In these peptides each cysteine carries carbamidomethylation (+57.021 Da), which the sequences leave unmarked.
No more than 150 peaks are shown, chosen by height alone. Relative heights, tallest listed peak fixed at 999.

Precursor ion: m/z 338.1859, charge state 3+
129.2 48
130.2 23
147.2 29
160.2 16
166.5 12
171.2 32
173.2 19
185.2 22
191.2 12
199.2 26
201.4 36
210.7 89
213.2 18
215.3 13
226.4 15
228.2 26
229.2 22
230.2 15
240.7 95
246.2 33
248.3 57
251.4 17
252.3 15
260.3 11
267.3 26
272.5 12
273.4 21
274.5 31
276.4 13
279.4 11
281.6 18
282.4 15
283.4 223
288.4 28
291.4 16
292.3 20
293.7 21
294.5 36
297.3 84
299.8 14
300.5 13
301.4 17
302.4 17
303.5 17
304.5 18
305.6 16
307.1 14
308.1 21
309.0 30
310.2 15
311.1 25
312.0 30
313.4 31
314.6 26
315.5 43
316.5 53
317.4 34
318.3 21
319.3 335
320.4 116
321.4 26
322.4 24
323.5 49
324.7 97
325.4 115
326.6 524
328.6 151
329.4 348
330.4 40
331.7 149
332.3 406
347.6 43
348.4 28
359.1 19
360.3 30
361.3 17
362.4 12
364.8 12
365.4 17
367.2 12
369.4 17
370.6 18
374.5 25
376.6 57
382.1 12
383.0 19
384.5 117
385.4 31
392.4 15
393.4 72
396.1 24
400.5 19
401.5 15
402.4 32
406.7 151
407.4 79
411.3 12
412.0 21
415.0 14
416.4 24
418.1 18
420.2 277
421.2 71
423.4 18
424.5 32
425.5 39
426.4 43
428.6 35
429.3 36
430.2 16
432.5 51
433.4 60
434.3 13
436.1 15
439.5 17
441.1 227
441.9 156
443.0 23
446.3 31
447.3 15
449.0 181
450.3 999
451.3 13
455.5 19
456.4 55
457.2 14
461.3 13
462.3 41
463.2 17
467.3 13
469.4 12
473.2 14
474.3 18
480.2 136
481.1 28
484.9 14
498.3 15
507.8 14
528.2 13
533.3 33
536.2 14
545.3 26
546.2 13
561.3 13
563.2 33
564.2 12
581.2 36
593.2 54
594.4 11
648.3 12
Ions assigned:
| m/z | ion |
|---|---|
| 319.3 | y3 +ATK |
| 420.2 | y4 +T |
| 210.7 | y4²⁺ |
| 533.3 | y5 +L |
| 324.7 | y6²⁺ +D |
| 450.3 | y8²⁺ +NH |
| 480.2 | b4 |
| 240.7 | b4²⁺ |
| 593.2 | b5 +L |
| 297.3 | b5²⁺ |
| 332.3 | prec-H2O³⁺ |
| 421.2 | y4 13C |
| 481.1 | b4 13C |
| 594.4 | b5 13C |
Likeliest peptide: INHDLTATK
Chance of being right: 0.99
Mods: none
Formula: C43H73N13O15
Share of listed intensity explained: 33%
Bonds covered: 5 of 8
Measured neutral mass: 1011.536 Da
Residues whose order the peaks leave open: N2-H3, A7-K9

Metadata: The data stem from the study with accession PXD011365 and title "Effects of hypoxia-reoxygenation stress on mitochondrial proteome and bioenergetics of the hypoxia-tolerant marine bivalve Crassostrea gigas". Taxonomy: Magallana gigas. The proteins underwent trypsin digestion. MS2 resolution: low (0.5 m/z tolerance).